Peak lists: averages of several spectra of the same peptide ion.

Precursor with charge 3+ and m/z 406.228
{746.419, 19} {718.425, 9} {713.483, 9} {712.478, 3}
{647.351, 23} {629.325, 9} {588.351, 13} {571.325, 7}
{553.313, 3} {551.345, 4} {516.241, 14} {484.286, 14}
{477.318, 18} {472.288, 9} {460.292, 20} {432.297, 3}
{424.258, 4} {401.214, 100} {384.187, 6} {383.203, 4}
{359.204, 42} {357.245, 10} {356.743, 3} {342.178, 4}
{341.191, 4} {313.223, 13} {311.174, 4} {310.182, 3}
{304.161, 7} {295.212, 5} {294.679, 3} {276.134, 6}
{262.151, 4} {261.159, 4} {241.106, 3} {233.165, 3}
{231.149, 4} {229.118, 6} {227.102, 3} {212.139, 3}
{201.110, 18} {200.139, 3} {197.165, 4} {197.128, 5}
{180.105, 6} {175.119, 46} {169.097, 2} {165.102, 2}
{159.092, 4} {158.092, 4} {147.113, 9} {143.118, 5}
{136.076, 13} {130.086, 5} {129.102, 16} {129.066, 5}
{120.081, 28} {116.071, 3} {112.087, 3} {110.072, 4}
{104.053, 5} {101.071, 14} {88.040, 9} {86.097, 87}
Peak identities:
175.12 → y1+ +R
304.16 → y2+ +E
401.21 → y3+ +P
201.11 → y3++
516.24 → y4+ +D
629.33 → y5+ +L
200.14 → b2+ +KA
313.22 → b3+ +L
460.29 → b4+ +F
588.35 → b5+ +Q
294.68 → b5++
158.09 → y1-NH3+
383.20 → y3-H2O+
384.19 → y3-NH3+
295.21 → b3-H2O+
571.33 → b5-NH3+
432.30 → a4+
227.10 → internal PE
229.12 → internal LD
233.17 → internal LF-CO
261.16 → internal LF
276.13 → internal FQ
86.10 → imm L/I
88.04 → imm D
101.07 → imm Q
112.09 → imm R-NH3
120.08 → imm F
Match: KALFQLDPER
ID confidence: 99%
Close rivals: none in contention
Chemical formula: C55H89N15O16 | Intensity explained: 60% | Backbone bonds with an ion: 8 of 9 | From protein: Dihydroorotate dehydrogenase (quinone) (pyrD, P0A7E1) | Order taken from the database: K1-A2

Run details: Sample source (organism): Escherichia coli. Fragmented by HCD.